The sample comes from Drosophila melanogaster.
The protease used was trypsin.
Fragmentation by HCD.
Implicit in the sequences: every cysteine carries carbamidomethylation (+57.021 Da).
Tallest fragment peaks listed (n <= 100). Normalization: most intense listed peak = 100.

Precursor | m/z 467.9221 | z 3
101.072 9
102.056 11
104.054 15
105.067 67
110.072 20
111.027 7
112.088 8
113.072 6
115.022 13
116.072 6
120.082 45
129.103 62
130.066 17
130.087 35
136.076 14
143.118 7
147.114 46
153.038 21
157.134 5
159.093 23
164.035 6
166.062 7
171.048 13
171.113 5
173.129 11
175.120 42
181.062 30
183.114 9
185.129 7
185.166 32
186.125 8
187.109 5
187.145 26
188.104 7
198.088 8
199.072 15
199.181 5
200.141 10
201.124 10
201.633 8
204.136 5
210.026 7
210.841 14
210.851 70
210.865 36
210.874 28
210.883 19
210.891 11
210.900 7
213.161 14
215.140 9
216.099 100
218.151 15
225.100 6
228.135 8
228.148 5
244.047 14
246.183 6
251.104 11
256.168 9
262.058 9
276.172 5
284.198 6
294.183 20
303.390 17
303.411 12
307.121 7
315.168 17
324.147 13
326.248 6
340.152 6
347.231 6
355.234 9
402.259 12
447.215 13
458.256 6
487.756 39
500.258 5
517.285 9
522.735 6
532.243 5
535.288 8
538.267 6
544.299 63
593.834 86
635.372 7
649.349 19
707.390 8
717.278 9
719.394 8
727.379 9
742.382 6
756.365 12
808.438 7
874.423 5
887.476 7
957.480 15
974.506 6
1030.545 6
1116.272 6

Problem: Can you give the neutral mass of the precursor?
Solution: Neutral mass = 3 × (m/z − 1.00728) = 1400.744 Da.

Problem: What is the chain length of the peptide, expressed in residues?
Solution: Its length is 12 residues.

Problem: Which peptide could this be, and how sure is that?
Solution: SQVISQLEDARR
Posterior probability: 99%
Lower-ranked matches: none

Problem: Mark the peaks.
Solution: y1 = 175.120, y3 = 402.259, y3^2 = 201.633, y4 = 517.285, y7 = 887.476, y8 = 974.506, y8^2 = 487.756, y9^2 = 544.299, y10^2 = 593.834, b2 = 216.099, b3 = 315.168, y4-NH3 = 500.258, y6-NH3 = 742.382, y8-NH3 = 957.480, y11-NH3^2 = 649.349, b2-H2O = 198.088, b2-NH3 = 199.072, a2 = 188.104, imm. Q = 101.072, imm. E = 102.056, imm. R-NH3 = 112.088